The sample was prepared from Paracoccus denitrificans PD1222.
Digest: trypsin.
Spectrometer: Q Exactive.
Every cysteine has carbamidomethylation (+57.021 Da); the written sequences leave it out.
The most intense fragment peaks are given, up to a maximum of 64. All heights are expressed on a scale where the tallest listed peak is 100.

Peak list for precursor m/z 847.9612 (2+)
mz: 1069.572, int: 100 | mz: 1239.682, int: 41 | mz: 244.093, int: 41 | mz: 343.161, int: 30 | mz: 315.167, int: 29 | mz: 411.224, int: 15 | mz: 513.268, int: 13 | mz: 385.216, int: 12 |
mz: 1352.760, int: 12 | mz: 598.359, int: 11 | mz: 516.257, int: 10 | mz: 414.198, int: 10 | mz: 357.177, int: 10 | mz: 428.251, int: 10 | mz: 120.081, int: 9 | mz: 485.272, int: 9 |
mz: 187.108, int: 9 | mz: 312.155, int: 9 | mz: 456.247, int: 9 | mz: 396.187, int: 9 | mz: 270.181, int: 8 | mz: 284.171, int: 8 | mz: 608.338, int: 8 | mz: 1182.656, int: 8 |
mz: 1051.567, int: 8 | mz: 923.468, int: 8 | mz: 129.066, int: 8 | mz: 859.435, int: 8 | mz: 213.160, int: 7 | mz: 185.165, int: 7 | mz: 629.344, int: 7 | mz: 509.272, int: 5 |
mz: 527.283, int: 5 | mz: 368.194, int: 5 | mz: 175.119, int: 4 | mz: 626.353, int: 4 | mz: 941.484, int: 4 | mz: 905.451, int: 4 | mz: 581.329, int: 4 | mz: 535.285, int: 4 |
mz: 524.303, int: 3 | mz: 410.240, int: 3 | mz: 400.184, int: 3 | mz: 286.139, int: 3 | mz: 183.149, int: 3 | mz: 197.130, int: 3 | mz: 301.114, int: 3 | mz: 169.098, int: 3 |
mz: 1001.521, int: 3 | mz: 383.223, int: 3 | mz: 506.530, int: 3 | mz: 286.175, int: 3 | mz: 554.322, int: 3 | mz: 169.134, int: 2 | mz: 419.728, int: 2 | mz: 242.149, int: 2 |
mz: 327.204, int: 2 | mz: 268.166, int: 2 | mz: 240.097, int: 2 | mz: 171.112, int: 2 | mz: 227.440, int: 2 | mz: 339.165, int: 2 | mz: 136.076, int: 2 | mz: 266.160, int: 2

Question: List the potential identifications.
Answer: GADVLGLPITELMTHK
Certainty: 99%

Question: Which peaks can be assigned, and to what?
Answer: 284.171 y2 | 385.216 y3 | 516.257 y4 | 629.344 y5 | 859.435 y7 | 1069.572 y9 | 535.285 y9++ | 1182.656 y10 | 1239.682 y11 | 1352.760 y12 | 129.066 b2 | 244.093 b3 | 343.161 b4 | 456.247 b5 | 513.268 b6 | 626.353 b7 | 266.160 y2-H2O | 368.194 y3-NH3 | 1051.567 y9-H2O | 608.338 b7-H2O | 315.167 a4 | 428.251 a5 | 485.272 a6 | 598.359 a7 | 171.112 LG internal | 185.165 VL-CO internal | 213.160 VL internal | 268.166 GLP internal | 270.181 VLG internal | 286.139 ADV internal | 554.322 PITEL internal